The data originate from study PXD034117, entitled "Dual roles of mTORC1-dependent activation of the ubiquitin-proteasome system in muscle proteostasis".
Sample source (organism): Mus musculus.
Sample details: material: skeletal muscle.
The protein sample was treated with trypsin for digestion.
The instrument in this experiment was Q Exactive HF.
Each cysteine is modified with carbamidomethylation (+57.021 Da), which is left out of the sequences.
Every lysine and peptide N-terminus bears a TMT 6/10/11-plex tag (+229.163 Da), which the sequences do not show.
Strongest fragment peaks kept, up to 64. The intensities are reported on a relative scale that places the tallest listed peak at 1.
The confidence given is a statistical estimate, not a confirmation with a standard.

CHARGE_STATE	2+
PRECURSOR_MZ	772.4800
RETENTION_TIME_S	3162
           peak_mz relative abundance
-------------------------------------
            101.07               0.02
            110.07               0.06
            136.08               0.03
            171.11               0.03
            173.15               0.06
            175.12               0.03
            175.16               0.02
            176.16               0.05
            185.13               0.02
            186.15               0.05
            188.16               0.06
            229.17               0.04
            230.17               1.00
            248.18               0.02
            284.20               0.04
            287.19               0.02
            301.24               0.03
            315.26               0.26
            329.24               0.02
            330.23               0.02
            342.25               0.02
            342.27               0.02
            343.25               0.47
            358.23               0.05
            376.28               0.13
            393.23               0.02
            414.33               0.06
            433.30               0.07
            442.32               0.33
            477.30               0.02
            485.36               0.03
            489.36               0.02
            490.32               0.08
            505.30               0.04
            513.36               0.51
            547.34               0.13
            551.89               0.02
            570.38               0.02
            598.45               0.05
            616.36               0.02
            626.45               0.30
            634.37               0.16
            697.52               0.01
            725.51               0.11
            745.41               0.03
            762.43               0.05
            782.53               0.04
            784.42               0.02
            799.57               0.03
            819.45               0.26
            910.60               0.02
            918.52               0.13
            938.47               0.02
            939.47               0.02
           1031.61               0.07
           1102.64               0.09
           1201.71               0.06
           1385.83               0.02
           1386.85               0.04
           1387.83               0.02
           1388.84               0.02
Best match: IVALVGQSGGGK
Probability: 0.90
Molecular formula: C63[13C]8H124N16[15N]2O19 | Error: -2.9 ppm | Matched intensity: 83% | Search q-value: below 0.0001 | Taxon: Mus musculus | Precursor neutral mass: 1542.945 Da | Stretches of unproven order: none
Annotated peaks:
  376.28 y1
  433.30 y2
  490.32 y3
  547.34 y4
  634.37 y5
  762.43 y6
  819.45 y7
  918.52 y8
  1031.61 y9
  1102.64 y10
  1201.71 y11
  343.25 b1
  442.32 b2
  513.36 b3
  626.45 b4
  725.51 b5
  782.53 b6
  910.60 b7
  616.36 y5-H2O
  745.41 y6-NH3
  315.26 a1
  414.33 a2
  485.36 a3
  598.45 a4
  697.52 a5
  171.11 int VA
  185.13 int AL
  284.20 int VAL
  101.07 imm(Q)
  230.17 tag ion